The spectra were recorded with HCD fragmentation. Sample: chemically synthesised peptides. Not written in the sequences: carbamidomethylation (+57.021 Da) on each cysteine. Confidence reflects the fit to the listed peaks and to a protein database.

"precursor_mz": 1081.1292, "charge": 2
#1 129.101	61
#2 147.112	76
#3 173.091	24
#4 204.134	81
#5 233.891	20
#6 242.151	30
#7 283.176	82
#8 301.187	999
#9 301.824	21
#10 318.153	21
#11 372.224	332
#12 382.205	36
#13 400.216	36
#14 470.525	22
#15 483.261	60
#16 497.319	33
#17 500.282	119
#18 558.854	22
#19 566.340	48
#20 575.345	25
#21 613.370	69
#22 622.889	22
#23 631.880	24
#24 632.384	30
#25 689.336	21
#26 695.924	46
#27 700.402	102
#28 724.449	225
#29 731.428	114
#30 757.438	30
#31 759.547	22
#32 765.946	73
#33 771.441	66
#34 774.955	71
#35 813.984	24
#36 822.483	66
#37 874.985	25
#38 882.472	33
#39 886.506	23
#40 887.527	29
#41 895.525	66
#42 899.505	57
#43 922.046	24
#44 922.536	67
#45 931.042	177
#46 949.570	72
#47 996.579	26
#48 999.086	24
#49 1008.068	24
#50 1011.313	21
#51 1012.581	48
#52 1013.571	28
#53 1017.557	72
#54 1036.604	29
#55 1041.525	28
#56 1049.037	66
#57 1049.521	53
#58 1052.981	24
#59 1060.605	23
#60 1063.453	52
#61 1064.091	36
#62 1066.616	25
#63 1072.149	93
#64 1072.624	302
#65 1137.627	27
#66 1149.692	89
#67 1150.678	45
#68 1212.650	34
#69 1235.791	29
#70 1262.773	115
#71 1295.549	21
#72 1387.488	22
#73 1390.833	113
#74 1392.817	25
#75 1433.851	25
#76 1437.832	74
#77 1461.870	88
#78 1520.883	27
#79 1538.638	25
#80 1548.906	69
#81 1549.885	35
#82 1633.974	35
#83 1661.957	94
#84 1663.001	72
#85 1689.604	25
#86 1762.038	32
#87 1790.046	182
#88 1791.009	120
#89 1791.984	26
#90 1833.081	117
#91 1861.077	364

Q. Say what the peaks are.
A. 147.112 y1, 204.134 y2, 301.187 y3, 372.224 y4, 500.282 y5, 613.370 y6, 700.402 y7, 771.441 y8, 899.505 y9, 1012.581 y10, 1437.832 y14, 497.319 b5, 724.449 b7, 949.570 b9, 1036.604 b10, 1149.692 b11, 575.345 b11^2+, 1262.773 b12, 631.880 b12^2+, 1390.833 b13, 695.924 b13^2+, 1461.870 b14, 731.428 b14^2+, 1548.906 b15, 774.955 b15^2+, 1661.957 b16, 1790.046 b17, 895.525 b17^2+, 1861.077 b18, 931.042 b18^2+, 1008.068 b20^2+, 129.101 y1-18, 283.176 y3-18, 483.261 y5-17, 882.472 y9-17, 566.340 b11-18^2+, 622.889 b12-18^2+, 765.946 b15-18^2+, 822.483 b16-18^2+, 886.506 b17-18^2+, 922.046 b18-18^2+, 922.536 b18-17^2+, 999.086 b20-18^2+, 1762.038 a17, 1833.081 a18, 1072.624 prec-17^2+, 242.151 LQ internal, 632.384 b12^2+ isotope

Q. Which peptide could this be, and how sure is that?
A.
1) GLGLRVQPQSLLQASLQAPGK - 99%

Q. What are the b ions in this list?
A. b5, b7, b9, b10, b11, b12, b13, b14, b15, b16, b17, b18 and b20.